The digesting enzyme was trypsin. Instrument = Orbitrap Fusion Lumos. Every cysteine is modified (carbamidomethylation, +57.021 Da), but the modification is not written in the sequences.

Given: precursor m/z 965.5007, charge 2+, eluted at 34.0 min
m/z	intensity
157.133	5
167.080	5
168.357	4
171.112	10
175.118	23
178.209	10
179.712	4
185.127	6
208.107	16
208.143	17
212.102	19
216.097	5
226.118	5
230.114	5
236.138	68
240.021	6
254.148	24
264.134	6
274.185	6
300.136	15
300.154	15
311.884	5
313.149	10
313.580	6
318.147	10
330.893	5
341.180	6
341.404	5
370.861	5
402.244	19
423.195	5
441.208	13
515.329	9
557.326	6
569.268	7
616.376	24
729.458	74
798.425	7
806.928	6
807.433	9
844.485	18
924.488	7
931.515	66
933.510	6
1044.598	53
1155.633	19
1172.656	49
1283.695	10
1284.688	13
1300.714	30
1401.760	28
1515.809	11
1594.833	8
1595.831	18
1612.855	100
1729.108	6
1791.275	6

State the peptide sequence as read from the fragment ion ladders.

For precursor m/z 965.5007 and charge 2+: neutral mass 1928.987 Da.

Stepping through the y ions from the C-terminus, beginning from water plus a proton (19.018):
y1 175.118: +156.100 = R
y2 274.185: +99.067 = V
y3 402.244: +128.059 = Q
y4 515.329: +113.085 = L/I
y5 616.376: +101.047 = T
y6 729.458: +113.082 = L/I
y7 844.485: +115.027 = D
y8 931.515: +87.030 = S
y9 1044.598: +113.083 = L/I
y10 1172.656: +128.058 = Q
y11 1300.714: +128.058 = Q
y12 1401.760: +101.046 = T
y13 1515.809: +114.049 = N
y14 1612.855: +97.046 = P
From: last y ion; to: whole peptide (MH+); difference: 317.14 = a mass that would fit M + W

Combined: <gap 317.14>PNTQQLSDLTLQVR. These steps give only the mass of each gap. Each L may be isoleucine.

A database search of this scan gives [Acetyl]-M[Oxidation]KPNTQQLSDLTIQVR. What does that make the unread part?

[Acetyl]-M[Oxidation]K weighs 317.141, for the gap of 317.14.
Total: 1928.999 Da calculated, 1928.987 Da from the precursor.

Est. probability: 95%
Other contenders: M[Oxidation]K[Acetyl]PNTQQLSDLTIQVR (5%)
What each peak is, taking the likeliest candidate: {"y1": 175.118, "y2": 274.185, "y3": 402.244, "y4": 515.329, "y5": 616.376, "y6": 729.458, "y7": 844.485, "y8": 931.515, "y9": 1044.598, "y10": 1172.656, "y11": 1300.714, "y12": 1401.760, "y13": 1515.809, "y14": 1612.855, "y14(2+)": 806.928, "b2": 318.147, "y10-NH3": 1155.633, "y11-NH3": 1283.695, "y14-H2O": 1594.833, "y14-NH3": 1595.831, "y14-NH3(2+)": 798.425, "b2-CH4SO": 254.148, "b2-H2O": 300.136, "internal-PN": 212.102, "internal-NT": 216.097, "internal-TQ": 230.114, "internal-PNT": 313.149, "internal-PNTQ": 441.208, "internal-PNTQQ": 569.268, "y14(2+) 13C": 807.433, "y11-NH3 13C": 1284.688}